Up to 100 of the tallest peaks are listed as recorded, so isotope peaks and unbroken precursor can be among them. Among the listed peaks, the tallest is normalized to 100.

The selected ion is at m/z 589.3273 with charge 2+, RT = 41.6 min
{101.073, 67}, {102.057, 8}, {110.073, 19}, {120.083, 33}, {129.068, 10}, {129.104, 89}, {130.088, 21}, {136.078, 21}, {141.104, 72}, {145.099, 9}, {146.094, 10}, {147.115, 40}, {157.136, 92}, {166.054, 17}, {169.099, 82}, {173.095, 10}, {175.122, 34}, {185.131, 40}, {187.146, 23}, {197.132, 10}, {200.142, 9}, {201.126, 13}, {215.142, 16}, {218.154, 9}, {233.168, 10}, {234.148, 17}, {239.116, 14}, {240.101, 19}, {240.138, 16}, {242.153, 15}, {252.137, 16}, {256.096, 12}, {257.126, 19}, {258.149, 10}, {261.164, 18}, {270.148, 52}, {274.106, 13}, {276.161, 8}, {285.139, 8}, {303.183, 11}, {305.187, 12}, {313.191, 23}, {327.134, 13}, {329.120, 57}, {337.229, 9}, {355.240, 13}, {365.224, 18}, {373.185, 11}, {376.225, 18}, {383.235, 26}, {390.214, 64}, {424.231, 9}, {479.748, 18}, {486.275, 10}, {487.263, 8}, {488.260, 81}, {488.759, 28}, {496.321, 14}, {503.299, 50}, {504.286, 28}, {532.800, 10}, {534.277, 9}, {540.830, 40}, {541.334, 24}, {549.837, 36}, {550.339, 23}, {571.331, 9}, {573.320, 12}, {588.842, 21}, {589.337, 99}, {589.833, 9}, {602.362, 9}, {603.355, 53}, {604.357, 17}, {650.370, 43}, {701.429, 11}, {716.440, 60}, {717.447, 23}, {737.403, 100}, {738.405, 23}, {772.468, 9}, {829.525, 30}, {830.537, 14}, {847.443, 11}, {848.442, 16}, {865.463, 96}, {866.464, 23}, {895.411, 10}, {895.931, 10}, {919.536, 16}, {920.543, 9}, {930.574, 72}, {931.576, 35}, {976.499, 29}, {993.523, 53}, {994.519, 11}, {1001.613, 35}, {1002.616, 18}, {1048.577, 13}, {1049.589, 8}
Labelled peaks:
101.073 → Q immonium
120.083 → F immonium
157.136 → a2
175.122 → y1
185.131 → b2
303.183 → y2
313.191 → b3
373.185 → y3-NH3
390.214 → y3
424.231 → y7-H2O^2
486.275 → y4-NH3
488.260 → y8-H2O^2
488.759 → y8-H2O^2 M+1
503.299 → y4
650.370 → y5
737.403 → y6
738.405 → y6 M+1
848.442 → y7-NH3
865.463 → y7
866.464 → y7 M+1
976.499 → y8-NH3
993.523 → y8
994.519 → y8 M+1
Candidates, best first:
* ALQQSFLSQR	0.99
Formula: C51H84N16O16 | Monoisotopic mass: 1176.6251 Da | Precursor mass error: +12.7 ppm | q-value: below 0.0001 | Precursor neutral mass: 1176.640 Da | Stretches of unproven order: A1-L2

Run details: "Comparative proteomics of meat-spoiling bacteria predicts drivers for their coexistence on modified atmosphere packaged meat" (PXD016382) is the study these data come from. The sample: material: bacterial cells; medium: meat simulation medium; time: exponential growth phase. Proteins were cut into peptides with trypsin. The instrument in this experiment was Q Exactive HF-X; ions were fragmented by HCD.